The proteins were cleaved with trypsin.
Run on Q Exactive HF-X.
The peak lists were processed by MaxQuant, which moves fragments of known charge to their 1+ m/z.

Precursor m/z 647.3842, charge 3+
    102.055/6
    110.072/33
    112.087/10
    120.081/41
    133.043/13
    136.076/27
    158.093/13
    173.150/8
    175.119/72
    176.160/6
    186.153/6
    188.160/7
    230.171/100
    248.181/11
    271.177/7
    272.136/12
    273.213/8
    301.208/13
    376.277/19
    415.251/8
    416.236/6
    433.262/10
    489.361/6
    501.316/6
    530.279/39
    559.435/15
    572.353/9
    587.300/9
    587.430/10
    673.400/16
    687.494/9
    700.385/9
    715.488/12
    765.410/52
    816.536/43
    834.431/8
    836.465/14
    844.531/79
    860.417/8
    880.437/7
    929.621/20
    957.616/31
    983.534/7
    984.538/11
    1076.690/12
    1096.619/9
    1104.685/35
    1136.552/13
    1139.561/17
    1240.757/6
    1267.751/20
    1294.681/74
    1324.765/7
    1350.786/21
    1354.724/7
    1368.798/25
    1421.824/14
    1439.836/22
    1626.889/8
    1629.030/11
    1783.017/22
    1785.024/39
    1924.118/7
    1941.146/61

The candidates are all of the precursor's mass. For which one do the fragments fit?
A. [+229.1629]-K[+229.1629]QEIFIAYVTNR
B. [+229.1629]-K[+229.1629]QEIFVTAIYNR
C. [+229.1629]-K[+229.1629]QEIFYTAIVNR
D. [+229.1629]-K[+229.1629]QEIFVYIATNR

[+229.1629]-K[+229.1629]QEIFYTAIVNR, candidate C. Matches among the b and y ions: 9 for A, 9 for B, 15 for C and 9 for D.

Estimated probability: 0.99
Assigned peaks: 230.171 [tag ion] | 844.531 [b(3)] | 175.119 [y(1)] | 816.536 [a(3)] | 120.081 [immonium F] | 1104.685 [b(5)] | 957.616 [b(4)] | 136.076 [immonium Y] | 1368.798 [b(7)] | 1439.836 [b(8)] | 1350.786 [b(7)-H2O] | 1267.751 [b(6)] | 929.621 [a(4)] | 673.400 [y(6)] | 559.435 [a(1)] | 836.465 [y(7)] | 1421.824 [b(8)-H2O] | 158.093 [y(1)-NH3] | 1076.690 [a(5)] | 272.136 [y(2)-NH3] | 715.488 [b(2)] | 587.430 [b(1)] | 112.087 [immonium R-NH3] | 1096.619 [y(9)] | 687.494 [a(2)] | 572.353 [y(5)] | 983.534 [y(8)] | 501.316 [y(4)] | 102.055 [immonium E]